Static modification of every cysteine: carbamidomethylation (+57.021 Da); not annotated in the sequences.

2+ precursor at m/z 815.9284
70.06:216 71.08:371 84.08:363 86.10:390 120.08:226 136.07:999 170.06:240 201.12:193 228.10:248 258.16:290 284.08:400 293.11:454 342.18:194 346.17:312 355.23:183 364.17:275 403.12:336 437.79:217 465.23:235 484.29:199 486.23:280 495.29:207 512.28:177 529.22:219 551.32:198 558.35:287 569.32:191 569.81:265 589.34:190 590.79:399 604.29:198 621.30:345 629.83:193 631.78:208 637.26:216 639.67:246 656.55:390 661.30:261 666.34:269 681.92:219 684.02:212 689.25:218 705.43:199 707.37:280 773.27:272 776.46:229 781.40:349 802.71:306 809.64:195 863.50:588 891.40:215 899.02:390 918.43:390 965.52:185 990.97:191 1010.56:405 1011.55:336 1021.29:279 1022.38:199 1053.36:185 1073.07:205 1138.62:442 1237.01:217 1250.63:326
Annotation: 558.35 (y(5)), 705.43 (y(6) +F), 776.46 (y(7) +A), 863.50 (y(8) +S), 1010.56 (y(9) +F), 1138.62 (y(10) +Q), 569.81 (y(10) 2+), 621.30 (b(5)), 1250.63 (y(11)-NH3), 707.37 (y(12)-NH3 2+), 84.08 (imm. K-NH3), 86.10 (imm. L/I), 120.08 (imm. F), 136.07 (imm. Y)
Best hit: LSYEQFSAFLANIK
P(correct): 90%
Modified residues: none
Chemical formula: C77H115N17O22
Precursor mass error: +1.2 ppm
Explained intensity: 30%
Cleavages seen: 6 of 13
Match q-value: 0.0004

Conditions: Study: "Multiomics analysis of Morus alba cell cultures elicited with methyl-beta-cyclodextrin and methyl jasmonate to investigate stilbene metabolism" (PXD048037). The analysed material came from Morus alba. Sample details: material: suspension culture cells; extract: total protein, phenol extraction, tryptic digest. Peptides were produced with trypsin as the protease. Data were collected with CID fragmentation on 6550 iFunnel Q-TOF LC/MS.